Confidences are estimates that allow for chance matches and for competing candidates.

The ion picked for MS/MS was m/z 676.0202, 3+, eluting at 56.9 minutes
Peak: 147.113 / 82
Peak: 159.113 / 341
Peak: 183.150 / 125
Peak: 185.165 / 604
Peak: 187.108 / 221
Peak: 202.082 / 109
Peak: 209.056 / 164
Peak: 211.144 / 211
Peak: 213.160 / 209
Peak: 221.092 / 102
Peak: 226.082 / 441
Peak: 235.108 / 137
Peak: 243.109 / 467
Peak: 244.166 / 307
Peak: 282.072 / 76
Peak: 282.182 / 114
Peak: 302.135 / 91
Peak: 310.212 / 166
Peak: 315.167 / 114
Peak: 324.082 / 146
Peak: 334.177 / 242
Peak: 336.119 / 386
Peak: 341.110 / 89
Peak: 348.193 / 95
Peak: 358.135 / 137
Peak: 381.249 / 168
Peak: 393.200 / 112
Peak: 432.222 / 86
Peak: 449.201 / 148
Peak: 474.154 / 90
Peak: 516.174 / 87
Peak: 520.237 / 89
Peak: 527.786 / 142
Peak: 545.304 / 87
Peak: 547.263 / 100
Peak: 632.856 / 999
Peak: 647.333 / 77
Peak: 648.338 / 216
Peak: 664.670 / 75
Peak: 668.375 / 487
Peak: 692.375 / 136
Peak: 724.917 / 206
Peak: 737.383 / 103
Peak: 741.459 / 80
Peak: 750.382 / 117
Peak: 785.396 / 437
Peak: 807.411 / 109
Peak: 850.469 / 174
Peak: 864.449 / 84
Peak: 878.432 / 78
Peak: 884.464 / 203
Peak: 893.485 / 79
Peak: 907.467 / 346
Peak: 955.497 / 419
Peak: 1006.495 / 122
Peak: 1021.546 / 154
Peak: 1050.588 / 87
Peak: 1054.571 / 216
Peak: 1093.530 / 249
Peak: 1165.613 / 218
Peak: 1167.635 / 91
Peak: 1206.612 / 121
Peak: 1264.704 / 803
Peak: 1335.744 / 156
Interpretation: NQDGYLAPLVAVHFEQPK, 99%
Chemical formula: C93H140N24O27
Calculated mass: 2025.0320 Da
Bond coverage: 12 of 17
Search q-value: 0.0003
Protein match: Sodium/potassium-transporting ATPase subunit beta-2 (PSYICH_LOCUS624, A0A9P0CGP9)
Taxon: Psylliodes chrysocephalus
Precursor neutral mass: 2025.039 Da
Labelled peaks:
mz,ion
147.113,y1
183.150,int PL-CO
185.165,int LV-CO
211.144,int PL
213.160,int LV
221.092,int GY
226.082,b2-NH3
243.109,b2
244.166,y2
282.182,int LAP
310.212,int PLV
334.177,int GYL
336.119,int DGY
341.110,b3-NH3
348.193,int YLA
358.135,b3
381.249,int APLV
393.200,y6++
449.201,int DGYL
527.786,y9++
632.856,y11++
648.338,y5
668.375,y12++
724.917,y13++
785.396,y6
884.464,y7
955.497,y8
1054.571,y9
1264.704,y11
1335.744,y12

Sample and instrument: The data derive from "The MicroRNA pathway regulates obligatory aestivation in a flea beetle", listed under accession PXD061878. Sample organism: Psylliodes chrysocephalus. Recorded for this sample: material: whole body, adult females (pool of 4). Digested with trypsin. Tandem mass spectra were obtained on Q Exactive by means of HCD fragmentation.